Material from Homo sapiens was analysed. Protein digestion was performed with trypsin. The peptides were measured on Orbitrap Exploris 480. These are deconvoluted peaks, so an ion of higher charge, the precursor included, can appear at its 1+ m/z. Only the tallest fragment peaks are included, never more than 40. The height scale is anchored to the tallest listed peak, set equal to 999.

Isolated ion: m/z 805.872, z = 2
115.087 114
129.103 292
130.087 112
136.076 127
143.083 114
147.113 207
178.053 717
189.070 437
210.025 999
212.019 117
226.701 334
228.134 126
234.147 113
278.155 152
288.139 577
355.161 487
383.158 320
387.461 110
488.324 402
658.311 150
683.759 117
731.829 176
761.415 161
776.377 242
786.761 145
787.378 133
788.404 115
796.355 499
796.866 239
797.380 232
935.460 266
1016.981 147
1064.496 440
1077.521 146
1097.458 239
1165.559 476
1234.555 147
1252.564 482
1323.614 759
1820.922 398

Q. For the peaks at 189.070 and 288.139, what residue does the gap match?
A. The step is 99.069; valine (V) has residue mass 99.068 and matches it.

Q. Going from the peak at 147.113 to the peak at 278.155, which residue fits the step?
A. The distance between the peaks is 131.042, which fits the residue mass of methionine (M), 131.040.

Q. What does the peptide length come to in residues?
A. The peptide is 15 residues long.

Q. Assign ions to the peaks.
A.
ion	m/z
y1 +K	147.113
y2 +M	278.155
y8	935.460
y9 +E	1064.496
y12 +AST	1323.614
b2 +MG	189.070
b3 +V	288.139
y1-H2O	129.103
y1-NH3	130.087
y7-H2O	788.404
p-H2O 2+	796.866
int. GVA	228.134

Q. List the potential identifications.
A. MGVASTEEETQAVMK (confident)

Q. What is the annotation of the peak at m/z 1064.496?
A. For m/z 1064.496, the assignment is y9: the last 9 residues (EEETQAVMK), charge 1+.

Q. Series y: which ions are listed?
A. y1, y2, y8, y9 and y12.

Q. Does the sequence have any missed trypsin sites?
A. None were missed.

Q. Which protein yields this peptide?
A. E3 ubiquitin-protein ligase MYCBP2 (MYCBP2, O75592), residues 1210 to 1224.